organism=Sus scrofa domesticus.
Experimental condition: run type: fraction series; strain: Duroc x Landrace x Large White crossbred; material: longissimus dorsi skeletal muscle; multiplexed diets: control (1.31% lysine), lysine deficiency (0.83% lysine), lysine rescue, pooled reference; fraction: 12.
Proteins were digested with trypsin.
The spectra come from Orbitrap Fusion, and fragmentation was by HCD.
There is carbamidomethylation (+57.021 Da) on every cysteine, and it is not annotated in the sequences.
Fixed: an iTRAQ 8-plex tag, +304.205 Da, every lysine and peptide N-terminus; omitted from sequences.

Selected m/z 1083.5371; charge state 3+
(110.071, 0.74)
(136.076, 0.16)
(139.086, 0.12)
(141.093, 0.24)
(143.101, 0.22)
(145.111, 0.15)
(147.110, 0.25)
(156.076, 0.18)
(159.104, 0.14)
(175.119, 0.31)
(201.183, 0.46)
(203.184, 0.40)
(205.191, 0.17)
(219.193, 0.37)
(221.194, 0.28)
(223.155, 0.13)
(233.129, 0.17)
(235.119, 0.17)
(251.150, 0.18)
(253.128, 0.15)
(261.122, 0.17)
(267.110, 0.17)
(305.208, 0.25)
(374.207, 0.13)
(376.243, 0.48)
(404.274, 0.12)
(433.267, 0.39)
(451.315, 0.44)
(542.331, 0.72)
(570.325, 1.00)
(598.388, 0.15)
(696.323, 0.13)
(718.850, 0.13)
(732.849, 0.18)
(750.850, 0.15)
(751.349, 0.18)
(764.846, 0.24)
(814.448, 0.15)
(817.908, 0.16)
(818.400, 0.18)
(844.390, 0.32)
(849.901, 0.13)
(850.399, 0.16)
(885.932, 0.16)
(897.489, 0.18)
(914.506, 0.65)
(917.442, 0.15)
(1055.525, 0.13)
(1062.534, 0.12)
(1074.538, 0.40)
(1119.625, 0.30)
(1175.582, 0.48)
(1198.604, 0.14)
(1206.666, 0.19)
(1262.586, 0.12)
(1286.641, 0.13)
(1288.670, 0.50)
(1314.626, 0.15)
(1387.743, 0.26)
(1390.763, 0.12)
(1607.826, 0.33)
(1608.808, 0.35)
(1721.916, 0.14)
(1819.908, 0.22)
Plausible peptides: {"AGHPFM[Oxidation]WN[Deamidated]EHLGYVLTCPSNLGTGLR": "very likely", "AGHPFMW[Oxidation]N[Deamidated]EHLGYVLTCPSNLGTGLR": "long shot"}
Same sequence; the site is what is uncertain.
Mods: oxidation on M6 and deamidation on N8
Calculated mass: 3247.5850 Da
Matched intensity: 50%
Bonds covered: 15 of 25
Measured neutral mass: 3247.589 Da
Residues the ladder does not order: P4-F5, M6-N8, P18-L25
Fragment matches under the best match:
* 570.325 = b3
* 110.071 = imm(H)
* 542.331 = a3
* 914.506 = y9
* 1288.670 = y12
* 1175.582 = y11
* 376.243 = b1
* 1074.538 = y10
* 433.267 = b2
* 1607.826 = y15
* 175.119 = y1
* 1387.743 = y13
* 764.846 = b10²⁺
* 897.489 = y9-NH3
* 251.150 = int HL
* 267.110 = int EH
* 235.119 = int HP
* 136.076 = imm(Y)
* 850.399 = b12²⁺ 13C
* 814.448 = b5
* 223.155 = int HL-CO
* 696.323 = b9²⁺
* 849.901 = b12²⁺
* 1262.586 = b8